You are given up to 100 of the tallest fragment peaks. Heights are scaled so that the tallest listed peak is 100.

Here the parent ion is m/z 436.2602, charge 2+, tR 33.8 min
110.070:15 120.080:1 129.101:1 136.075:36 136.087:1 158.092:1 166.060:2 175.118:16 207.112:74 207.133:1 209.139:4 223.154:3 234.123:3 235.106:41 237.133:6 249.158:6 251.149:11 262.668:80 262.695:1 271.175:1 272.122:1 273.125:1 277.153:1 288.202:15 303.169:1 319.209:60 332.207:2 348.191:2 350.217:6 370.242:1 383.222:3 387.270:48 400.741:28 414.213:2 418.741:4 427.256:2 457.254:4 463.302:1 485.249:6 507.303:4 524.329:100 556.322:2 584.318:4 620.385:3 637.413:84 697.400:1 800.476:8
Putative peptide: AYLHVIR (secure)
Molecular formula: C41H66N12O9 | Calculated monoisotopic mass: 870.5076 Da | Error: -2.0 ppm | Bond coverage: 6 of 6 | Stretches of unproven order: none
Peak assignments:
110.070 → H immonium
136.075 → Y immonium
158.092 → y(1)-NH3
175.118 → y(1)
207.112 → a(2)
209.139 → internal-HV-CO
223.154 → internal-LH-CO
234.123 → b(4)-H2O++
235.106 → b(2)
237.133 → internal-HV
249.158 → internal-YL-CO
251.149 → internal-LH
262.668 → y(4)++
271.175 → y(2)-NH3
277.153 → internal-YL
288.202 → y(2)
319.209 → y(5)++
348.191 → b(3)
350.217 → internal-LHV
370.242 → y(3)-NH3
387.270 → y(3)
400.741 → y(6)++
414.213 → internal-YLH
427.256 → prec-H2O++
457.254 → a(4)
463.302 → internal-LHVI
485.249 → b(4)
507.303 → y(4)-NH3
524.329 → y(4)
556.322 → a(5)
584.318 → b(5)
620.385 → y(5)-NH3
637.413 → y(5)
697.400 → b(6)
800.476 → y(6)

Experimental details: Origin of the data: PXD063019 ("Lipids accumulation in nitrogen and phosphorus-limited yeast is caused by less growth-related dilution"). The study covers Yarrowia lipolytica and Rhodotorula toruloides. Cleavage enzyme: trypsin. Ion dissociation was performed by HCD.